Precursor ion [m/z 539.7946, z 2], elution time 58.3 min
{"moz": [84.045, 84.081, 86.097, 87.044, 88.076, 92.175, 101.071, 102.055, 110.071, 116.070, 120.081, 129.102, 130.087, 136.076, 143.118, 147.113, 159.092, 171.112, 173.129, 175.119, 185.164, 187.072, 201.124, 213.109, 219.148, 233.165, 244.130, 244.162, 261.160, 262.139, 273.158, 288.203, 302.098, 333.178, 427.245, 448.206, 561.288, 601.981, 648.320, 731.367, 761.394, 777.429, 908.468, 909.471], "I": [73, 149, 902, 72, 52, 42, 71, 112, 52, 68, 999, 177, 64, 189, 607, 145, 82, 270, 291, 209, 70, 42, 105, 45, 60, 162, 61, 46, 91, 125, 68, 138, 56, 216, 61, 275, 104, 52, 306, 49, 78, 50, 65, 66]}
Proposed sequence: AVFLSLN(deam)ADK (secure)
Modified residues: deamidation on N7; Chemical formula: C49H79N11O16; Calculated monoisotopic mass: 1077.5706 Da; Explained intensity: 76%; Cleavages seen: 8 of 9; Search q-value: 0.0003; Measured neutral mass: 1077.575 Da; Stretches of unproven order: A1-V2
Annotation: imm F = 120.081, imm L/I = 86.097, a2 = 143.118, y6 = 648.320, internal-LS-CO = 173.129, y4 = 448.206, b2 = 171.112, y3 = 333.178, y1-H2O = 129.102, internal-FL-CO = 233.165, imm K-NH3 = 84.081, y1 = 147.113, y2 = 262.139, internal-LS = 201.124, y5 = 561.288, internal-FL = 261.160, y7 = 761.394, y8 isotope = 909.471, y8 = 908.468, y1-NH3 = 130.087, y2-H2O = 244.130, internal-N(deam)AD = 302.098, internal-N(deam)A = 187.072

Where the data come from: Proteolysis: trypsin. Mass spectrometer: Q Exactive. Fragmentation method: HCD.